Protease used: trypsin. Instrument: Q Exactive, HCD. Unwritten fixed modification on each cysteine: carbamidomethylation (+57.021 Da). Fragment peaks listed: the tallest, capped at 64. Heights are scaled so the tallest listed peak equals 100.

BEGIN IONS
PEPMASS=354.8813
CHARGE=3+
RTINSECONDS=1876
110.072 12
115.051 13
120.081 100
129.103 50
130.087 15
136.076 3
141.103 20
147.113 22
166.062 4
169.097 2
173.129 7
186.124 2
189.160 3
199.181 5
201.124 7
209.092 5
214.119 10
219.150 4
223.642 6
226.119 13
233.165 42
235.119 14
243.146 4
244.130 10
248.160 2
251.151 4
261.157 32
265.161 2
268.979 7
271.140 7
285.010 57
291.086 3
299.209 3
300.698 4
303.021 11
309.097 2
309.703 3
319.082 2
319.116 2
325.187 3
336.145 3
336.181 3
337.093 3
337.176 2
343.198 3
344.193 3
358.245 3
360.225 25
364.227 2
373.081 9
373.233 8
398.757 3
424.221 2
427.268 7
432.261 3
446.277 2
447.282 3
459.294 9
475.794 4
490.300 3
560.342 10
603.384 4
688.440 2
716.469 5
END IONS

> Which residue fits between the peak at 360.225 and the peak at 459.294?
The two peaks differ by 99.069; this matches valine (V), residue mass 99.068.

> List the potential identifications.
FLK(gg)TVVNK (prob. 99%)

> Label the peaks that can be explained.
[(120.081, "immonium F"), (129.103, "y1-H2O"), (130.087, "y1-NH3"), (147.113, "y1"), (173.129, "TV-CO internal"), (186.124, "VN-CO internal"), (201.124, "TV internal"), (214.119, "VN internal"), (233.165, "a2"), (243.146, "y2-H2O"), (244.130, "y2-NH3"), (343.198, "y3-NH3"), (344.193, "K(gg)T internal"), (360.225, "y3"), (459.294, "y4"), (560.342, "y5")]

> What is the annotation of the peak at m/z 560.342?
The ion observed at m/z 560.342 is y5. It represents the last 5 residues (TVVNK), charge 1+.

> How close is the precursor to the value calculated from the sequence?
Expected m/z 354.8817; deviation -1.2 ppm.

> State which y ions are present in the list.
y1, y3, y4 and y5.